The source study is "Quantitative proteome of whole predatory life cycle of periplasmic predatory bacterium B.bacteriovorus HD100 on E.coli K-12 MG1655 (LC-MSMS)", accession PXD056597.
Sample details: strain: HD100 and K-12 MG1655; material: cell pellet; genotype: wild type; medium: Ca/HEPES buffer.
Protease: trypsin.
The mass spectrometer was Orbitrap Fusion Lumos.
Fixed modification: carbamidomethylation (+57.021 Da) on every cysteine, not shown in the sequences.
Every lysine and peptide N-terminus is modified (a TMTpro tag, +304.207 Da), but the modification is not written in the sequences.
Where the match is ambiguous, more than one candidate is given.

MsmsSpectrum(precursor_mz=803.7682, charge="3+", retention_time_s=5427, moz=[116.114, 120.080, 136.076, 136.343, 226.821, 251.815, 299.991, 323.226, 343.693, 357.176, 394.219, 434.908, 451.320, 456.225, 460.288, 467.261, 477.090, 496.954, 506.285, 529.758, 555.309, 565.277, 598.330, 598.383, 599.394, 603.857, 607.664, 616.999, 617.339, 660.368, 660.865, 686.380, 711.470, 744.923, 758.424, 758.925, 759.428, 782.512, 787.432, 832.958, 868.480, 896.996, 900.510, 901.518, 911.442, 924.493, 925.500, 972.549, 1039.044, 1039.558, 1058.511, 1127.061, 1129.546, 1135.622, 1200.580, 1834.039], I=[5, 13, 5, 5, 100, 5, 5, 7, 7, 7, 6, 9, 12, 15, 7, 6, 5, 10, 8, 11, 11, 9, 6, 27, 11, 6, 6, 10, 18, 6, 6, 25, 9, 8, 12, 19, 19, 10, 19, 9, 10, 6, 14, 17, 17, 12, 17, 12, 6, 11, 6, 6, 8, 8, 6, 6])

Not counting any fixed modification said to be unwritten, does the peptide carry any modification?
Nope.

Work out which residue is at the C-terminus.
K, that is, lysine.

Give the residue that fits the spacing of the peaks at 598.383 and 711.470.
The gap is 113.087, which matches leucine or isoleucine (L/I), residue mass 113.084.

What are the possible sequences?
NFSEEFAALQDAAIFK
Posterior probability: 99%

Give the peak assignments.
120.080 F immonium
451.320 y1+
598.383 y2+
711.470 y3+
782.512 y4+
911.442 b5+
1058.511 b6+
1129.546 b7+
1200.580 b8+

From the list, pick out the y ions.
y1, y2, y3 and y4.

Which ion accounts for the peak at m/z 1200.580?
The peak at m/z 1200.580 is the ion b8+, which here means the first 8 residues (NFSEEFAA), charge 1+.